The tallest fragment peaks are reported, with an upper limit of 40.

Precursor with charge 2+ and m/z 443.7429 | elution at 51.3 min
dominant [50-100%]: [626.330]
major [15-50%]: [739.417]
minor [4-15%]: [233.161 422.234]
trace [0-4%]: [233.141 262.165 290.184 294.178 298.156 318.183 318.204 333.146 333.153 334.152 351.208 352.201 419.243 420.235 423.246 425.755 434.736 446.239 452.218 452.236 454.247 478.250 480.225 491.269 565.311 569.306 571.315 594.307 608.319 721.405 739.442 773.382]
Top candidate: FLGFAGFK
Estimated confidence: 99%
Other contenders: none
Chemical formula: C46H63N9O9
Monoisotopic mass: 885.4749 Da
Share of listed intensity explained: 79%
Bond coverage: 6 of 7
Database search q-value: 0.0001
From protein: 50S ribosomal protein L3 (NEF87_002719, A0ABY6HSF2)
Organism: Candidatus Lokiarchaeum
Stretches of unproven order: F7-K8
Fragment matches: 294.178: y2, 351.208: y3, 422.234: y4, 569.306: y5, 626.330: y6, 739.417: y7, 318.183: b3, 233.161: a2, 290.184: a3, 434.736: precursor-H2O++

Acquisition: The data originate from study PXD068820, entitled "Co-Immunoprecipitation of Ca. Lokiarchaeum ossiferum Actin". The biological source of the sample is Candidatus Lokiarchaeum ossiferum. The study asks which proteins interact with the archaeal actin homologue (Lokiactin) in the Asgard archaeon Candidatus Lokiarchaeum ossiferum, as part of work on actin-dependent protrusion dynamics and crawling motility. Formaldehyde-crosslinked enrichment cultures were lysed, and Lokiactin complexes were immunoprecipitated with an anti-Lokiactin antibody, with IgG beads as the negative control, in replicate pull-downs. Sample details: material: formaldehyde-crosslinked cell lysate; treatment: anti-Lokiactin antibody pull-down; extract: immunoprecipitation, on-bead digest. Proteins were subjected to digestion with trypsin. For these measurements the instrument was timsTOF HT.